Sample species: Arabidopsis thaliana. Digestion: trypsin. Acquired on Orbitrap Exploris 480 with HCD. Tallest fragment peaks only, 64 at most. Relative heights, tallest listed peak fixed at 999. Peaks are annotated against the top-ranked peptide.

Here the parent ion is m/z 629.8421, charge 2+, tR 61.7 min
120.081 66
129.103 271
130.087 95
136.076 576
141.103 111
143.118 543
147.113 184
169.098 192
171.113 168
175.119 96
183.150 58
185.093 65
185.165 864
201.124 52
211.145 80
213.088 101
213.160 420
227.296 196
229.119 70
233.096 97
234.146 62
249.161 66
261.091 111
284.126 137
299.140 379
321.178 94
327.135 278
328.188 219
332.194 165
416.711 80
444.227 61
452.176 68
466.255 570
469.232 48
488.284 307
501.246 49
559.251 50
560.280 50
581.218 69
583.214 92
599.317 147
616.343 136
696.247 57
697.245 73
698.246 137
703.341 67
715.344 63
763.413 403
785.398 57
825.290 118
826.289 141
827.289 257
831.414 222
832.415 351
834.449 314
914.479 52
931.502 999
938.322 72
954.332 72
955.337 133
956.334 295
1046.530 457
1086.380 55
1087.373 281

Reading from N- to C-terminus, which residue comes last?
K, lysine.

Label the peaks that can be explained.
y1 (147.11) | y3 (332.19) | y5 (488.28) | y6 (616.34) | y7 (763.41) | y8 (834.45) | y9 (931.50) | y9++ (466.26) | y10 (1046.53) | b2 (213.16) | b3 (328.19) | y1-H2O (129.10) | y1-NH3 (130.09) | y6-NH3 (599.32) | y9-NH3 (914.48) | a2 (185.17) | PA-CO internal (141.10) | PA internal (169.10) | DP-CO internal (185.09) | LD-CO internal (201.12) | DP internal (213.09) | LD internal (229.12) | DPA internal (284.13) | PAFQ internal (444.23) | PAFQG internal (501.25) | imm. F (120.08)

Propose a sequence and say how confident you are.
VLDPAFQGVGQK, 99%

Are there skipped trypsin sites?
None were missed.